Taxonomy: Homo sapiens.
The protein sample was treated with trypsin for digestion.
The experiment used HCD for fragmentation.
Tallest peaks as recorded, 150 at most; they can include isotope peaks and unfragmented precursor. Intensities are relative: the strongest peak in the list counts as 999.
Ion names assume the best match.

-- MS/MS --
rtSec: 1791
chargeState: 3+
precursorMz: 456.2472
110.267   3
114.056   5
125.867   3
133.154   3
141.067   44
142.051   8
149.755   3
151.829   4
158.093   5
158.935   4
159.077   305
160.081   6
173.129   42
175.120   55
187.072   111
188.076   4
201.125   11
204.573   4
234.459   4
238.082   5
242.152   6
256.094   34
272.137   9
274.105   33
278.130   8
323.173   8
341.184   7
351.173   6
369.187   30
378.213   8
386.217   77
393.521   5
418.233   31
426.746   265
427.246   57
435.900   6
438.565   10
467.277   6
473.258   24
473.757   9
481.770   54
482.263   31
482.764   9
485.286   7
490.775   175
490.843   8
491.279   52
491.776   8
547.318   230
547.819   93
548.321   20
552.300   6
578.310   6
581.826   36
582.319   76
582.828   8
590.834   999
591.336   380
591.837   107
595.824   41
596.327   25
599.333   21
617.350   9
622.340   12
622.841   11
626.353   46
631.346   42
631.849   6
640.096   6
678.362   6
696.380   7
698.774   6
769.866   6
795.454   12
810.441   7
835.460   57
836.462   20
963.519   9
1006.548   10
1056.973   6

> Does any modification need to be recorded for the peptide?
None.

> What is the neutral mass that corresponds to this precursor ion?
1365.720 Da, where the mass equals 3 times (m/z − 1.00728).

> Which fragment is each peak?
  175.120 y1 +R
  386.217 y3 +PN
  485.286 y4 +V
  599.333 y5 +N
  426.746 y7^2 +PR
  490.775 y8^2 +Q
  547.318 y9^2 +L
  590.834 y10^2 +S
  626.353 y11^2 +A
  187.072 b2 +DA
  274.105 b3 +S
  158.093 y1-NH3
  272.137 y2-NH3
  369.187 y3-NH3
  467.277 y4-H2O
  835.460 y7-NH3
  418.233 y7-NH3^2
  581.826 y10-H2O^2
  582.319 y10-NH3^2
  617.350 y11-H2O^2
  256.094 b3-H2O
  159.077 a2
  173.129 internal-SL-CO
  201.125 internal-SL
  242.152 internal-LQ
  160.081 a2 13C
  188.076 b2 13C
  427.246 y7^2 13C
  491.279 y8^2 13C
  547.819 y9^2 13C
  548.321 y9^2 13C2
  591.336 y10^2 13C
  591.837 y10^2 13C2
  836.462 y7-NH3 13C

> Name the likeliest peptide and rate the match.
DASLQPRNVPNR
Estimated probability: 0.99

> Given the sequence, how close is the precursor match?
The theoretical m/z is 456.2444, which gives an error of +6.2 ppm.